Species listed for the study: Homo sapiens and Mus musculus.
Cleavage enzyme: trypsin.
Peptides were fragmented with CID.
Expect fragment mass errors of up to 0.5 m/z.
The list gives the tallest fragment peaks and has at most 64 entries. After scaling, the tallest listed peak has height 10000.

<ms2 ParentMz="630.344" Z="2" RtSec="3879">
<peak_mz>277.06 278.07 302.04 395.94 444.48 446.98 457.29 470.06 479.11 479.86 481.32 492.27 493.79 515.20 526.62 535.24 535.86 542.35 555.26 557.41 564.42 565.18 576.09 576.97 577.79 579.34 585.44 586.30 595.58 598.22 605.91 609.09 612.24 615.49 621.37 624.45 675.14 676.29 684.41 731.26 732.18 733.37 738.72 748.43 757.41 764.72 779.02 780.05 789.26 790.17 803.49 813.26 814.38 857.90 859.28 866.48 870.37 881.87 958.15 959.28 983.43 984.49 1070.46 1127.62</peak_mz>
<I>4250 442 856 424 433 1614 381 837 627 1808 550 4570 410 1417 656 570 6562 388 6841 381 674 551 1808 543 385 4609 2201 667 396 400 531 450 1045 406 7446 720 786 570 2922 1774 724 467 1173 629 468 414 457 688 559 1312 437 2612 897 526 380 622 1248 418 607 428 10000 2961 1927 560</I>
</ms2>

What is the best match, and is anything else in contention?
(tmt)-QVQVEGLSGN
Confidence: 0.99

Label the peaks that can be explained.
y3 277.06, y5 446.98, b2 457.29, y6 576.09, y6 M+1 576.97, b3 585.44, b3 M+1 586.30, precursor-H2O^2 621.37, y7 675.14, b4 684.41, b5 813.26, b5 M+1 814.38, b6 870.37, b7 983.43, b7 M+1 984.49, b8 1070.46, b9 1127.62

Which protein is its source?
Glutamate receptor 2 (GRIA2, P42262, Homo sapiens), residues 350 to 359 (other genes whose proteins hold it: 1).